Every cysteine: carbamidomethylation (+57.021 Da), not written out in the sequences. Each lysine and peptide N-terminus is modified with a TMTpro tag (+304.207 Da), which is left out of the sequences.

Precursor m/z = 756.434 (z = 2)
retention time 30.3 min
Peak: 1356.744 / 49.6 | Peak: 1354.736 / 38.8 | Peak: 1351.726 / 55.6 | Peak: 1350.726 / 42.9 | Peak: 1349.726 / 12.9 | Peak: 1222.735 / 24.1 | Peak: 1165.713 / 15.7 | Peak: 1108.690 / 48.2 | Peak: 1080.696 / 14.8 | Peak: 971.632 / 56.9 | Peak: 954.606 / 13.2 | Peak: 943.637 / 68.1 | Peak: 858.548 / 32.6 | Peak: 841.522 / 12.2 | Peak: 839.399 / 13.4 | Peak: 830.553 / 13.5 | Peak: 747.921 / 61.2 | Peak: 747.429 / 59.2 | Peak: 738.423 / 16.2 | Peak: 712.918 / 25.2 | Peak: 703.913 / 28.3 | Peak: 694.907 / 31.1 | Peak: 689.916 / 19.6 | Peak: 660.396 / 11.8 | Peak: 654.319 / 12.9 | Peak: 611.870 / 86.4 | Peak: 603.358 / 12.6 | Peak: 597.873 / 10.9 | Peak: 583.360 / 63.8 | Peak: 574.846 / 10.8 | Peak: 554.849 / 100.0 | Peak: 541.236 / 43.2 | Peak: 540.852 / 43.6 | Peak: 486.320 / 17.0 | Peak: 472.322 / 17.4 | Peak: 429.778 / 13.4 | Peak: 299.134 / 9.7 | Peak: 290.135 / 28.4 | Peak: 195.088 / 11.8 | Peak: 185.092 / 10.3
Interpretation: RVLGQLHGGPSS - 99%
Formula: C59[13C]7H111N19[15N]2O19
Matched intensity: 72%
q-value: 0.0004
Observed mass: 1510.853 Da
Termini: one end was not made by the enzyme
Residues the ladder does not order: R1-L3, G4-Q5
Labelled peaks: b_7²⁺ at 554.849 | b_9²⁺ at 611.870 | a_6 at 943.637 | b_8²⁺ at 583.360 | parent-NH3²⁺ at 747.921 | parent-H2O²⁺ at 747.429 | b_6 at 971.632 | b_7 at 1108.690 | y_6 at 541.236 | b_5 at 858.548 | b_11-H2O²⁺ at 694.907 | y_3 at 290.135 | b_11²⁺ at 703.913 | b_9 at 1222.735 | b_6²⁺ at 486.320 | b_8 at 1165.713 | a_7 at 1080.696 | a_5 at 830.553 | y_9 at 839.399 | b_6-NH3 at 954.606 | y_7 at 654.319 | b_9-NH3²⁺ at 603.358 | b_5-NH3 at 841.522 | int(HG) at 195.088 | b_10²⁺ at 660.396 | b_8-NH3²⁺ at 574.846 | int(PS) at 185.092 | int(GGPS) at 299.134

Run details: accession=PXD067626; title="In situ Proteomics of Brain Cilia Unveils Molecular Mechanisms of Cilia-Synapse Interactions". The sample analysed here came from Mus musculus. Recorded for this sample: extract: streptavidin-enriched biotinylated proteins; fraction: fraction 10. Digestion: trypsin. Fragmentation = HCD.